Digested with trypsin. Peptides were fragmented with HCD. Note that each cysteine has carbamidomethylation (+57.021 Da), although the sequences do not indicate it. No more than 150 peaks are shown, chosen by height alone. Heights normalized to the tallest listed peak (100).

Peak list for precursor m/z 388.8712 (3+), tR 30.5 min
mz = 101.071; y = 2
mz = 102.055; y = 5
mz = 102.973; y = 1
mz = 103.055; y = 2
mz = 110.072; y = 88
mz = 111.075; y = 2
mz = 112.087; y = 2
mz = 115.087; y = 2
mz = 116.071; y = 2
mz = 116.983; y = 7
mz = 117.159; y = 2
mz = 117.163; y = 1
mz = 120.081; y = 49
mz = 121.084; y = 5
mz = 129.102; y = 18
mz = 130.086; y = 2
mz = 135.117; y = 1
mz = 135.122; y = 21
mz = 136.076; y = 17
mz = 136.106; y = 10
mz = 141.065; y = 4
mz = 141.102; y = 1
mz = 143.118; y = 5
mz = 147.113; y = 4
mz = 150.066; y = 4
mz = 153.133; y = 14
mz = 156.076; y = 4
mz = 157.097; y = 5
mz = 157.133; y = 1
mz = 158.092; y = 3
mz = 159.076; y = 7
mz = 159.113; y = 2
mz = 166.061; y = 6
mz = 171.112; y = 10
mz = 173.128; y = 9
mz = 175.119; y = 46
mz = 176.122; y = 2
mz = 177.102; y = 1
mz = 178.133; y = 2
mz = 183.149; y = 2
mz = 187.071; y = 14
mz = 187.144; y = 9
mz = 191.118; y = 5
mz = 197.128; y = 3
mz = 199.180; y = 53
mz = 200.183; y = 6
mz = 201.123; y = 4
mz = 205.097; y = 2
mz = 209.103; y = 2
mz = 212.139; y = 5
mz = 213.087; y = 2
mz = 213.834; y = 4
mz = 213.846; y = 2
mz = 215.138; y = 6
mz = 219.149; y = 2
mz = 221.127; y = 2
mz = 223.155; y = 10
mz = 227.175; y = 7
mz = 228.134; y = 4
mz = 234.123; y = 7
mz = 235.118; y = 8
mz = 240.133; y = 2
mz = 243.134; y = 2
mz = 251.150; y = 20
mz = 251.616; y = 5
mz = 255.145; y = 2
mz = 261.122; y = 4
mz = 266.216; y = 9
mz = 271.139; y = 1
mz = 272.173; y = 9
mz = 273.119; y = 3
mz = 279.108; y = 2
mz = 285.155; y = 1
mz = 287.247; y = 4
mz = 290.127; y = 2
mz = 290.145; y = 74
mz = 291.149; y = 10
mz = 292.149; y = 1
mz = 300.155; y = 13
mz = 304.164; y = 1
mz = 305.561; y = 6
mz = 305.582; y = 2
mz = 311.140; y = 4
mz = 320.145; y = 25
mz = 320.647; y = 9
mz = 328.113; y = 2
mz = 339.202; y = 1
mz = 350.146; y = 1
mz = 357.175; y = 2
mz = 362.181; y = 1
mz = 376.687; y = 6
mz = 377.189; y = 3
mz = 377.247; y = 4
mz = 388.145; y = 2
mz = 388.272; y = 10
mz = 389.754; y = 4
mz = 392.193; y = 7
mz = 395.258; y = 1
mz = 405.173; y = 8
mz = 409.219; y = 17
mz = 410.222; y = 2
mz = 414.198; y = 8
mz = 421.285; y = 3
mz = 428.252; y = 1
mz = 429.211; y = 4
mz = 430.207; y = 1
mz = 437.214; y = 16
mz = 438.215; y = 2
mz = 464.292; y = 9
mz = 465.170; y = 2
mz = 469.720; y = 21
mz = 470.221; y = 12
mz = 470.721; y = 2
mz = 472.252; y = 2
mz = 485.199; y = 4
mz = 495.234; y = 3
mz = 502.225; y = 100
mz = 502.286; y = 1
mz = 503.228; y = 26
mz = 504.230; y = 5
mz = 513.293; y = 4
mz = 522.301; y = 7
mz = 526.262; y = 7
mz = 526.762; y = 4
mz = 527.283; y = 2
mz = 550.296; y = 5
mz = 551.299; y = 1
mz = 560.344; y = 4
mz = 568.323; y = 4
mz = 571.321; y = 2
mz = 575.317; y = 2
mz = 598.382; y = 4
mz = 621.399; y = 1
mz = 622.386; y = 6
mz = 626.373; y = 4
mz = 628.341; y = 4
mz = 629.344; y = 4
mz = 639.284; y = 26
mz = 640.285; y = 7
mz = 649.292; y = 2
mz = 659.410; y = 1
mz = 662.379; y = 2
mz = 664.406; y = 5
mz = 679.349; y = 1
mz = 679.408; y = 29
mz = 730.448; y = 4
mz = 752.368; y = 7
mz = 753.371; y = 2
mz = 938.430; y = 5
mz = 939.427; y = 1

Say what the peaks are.
175.119 (y1+) | 290.145 (y2+) | 405.173 (y3+) | 502.225 (y4+) | 251.616 (y4++) | 639.284 (y5+) | 320.145 (y5++) | 752.368 (y6+) | 376.687 (y6++) | 938.430 (y8+) | 469.720 (y8++) | 526.262 (y9++) | 227.175 (b2+) | 158.092 (y1-NH3+) | 273.119 (y2-NH3+) | 485.199 (y4-NH3+) | 311.140 (y5-H2O++) | 199.180 (a2+) | 143.118 (internal IG-CO) | 159.076 (internal GE-CO) | 171.112 (internal IG) | 187.071 (internal GE) | 213.087 (internal PD) | 215.138 (internal EL-CO) | 223.155 (internal LH-CO) | 235.118 (internal HP) | 243.134 (internal EL) | 251.150 (internal LH) | 300.155 (internal IGE) | 328.113 (internal PDD) | 350.146 (internal HPD) | 437.214 (internal GELH) | 465.170 (internal HPDD) | 102.055 (imm. E) | 110.072 (imm. H) | 112.087 (imm. R-NH3) | 111.075 (imm. H isotope) | 176.122 (y1+ isotope) | 200.183 (a2+ isotope) | 291.149 (y2+ isotope) | 292.149 (y2+ 2nd isotope) | 320.647 (y5++ isotope) | 377.189 (y6++ isotope) | 438.215 (internal GELH isotope) | 470.221 (y8++ isotope) | 470.721 (y8++ 2nd isotope) | 503.228 (y4+ isotope) | 504.230 (y4+ 2nd isotope) | 526.762 (y9++ isotope) | 640.285 (y5+ isotope) | 753.371 (y6+ isotope) | 939.427 (y8+ isotope)

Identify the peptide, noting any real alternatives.
IIGELHPDDR
Estimated confidence: confident

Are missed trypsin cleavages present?
The peptide contains none.

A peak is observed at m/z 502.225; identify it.
The ion at m/z 502.225 is y4+, corresponding to the last 4 residues (PDDR), charge 1+.

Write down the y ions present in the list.
y1, y2, y3, y4, y5, y6, y8 and y9.

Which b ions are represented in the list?
b2.